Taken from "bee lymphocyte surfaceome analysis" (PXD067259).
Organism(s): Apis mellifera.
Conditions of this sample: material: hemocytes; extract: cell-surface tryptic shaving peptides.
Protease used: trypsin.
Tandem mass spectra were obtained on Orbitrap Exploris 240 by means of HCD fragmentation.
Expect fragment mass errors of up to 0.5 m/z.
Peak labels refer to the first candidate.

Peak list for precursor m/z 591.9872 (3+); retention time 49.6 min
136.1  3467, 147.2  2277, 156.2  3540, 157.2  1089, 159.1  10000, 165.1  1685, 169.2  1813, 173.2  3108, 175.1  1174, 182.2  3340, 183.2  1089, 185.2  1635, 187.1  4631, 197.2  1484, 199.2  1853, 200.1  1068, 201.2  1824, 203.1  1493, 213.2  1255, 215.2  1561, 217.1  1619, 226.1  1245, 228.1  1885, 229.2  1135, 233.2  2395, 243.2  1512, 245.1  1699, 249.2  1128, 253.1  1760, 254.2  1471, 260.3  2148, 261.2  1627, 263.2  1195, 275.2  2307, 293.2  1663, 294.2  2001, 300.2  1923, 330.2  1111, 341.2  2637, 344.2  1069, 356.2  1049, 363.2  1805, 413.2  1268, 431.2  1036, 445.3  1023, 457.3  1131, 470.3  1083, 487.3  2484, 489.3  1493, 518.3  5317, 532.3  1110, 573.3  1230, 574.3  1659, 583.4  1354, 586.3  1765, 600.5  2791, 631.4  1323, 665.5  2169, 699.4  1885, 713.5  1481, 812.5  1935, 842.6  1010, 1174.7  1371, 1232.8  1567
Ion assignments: y1 = 147.2; b2 = 159.1; y3^2 = 187.1; y2-NH3 = 243.2; y2 = 260.3; y4-NH3 = 470.3; y4 = 487.3; a6 = 573.3; b6-H2O or y5-NH3 = 583.4; p-H2O^3 = 586.3; y5 = 600.5; y6 = 713.5; y7 = 842.6; b11 = 1174.7
Top hit: ASLETVSDEELINLIK (99%)
Mods: none
Elemental formula: C77H132N18O29
Organism: Apis mellifera
Measured neutral mass: 1772.940 Da
Termini: one end was not made by the enzyme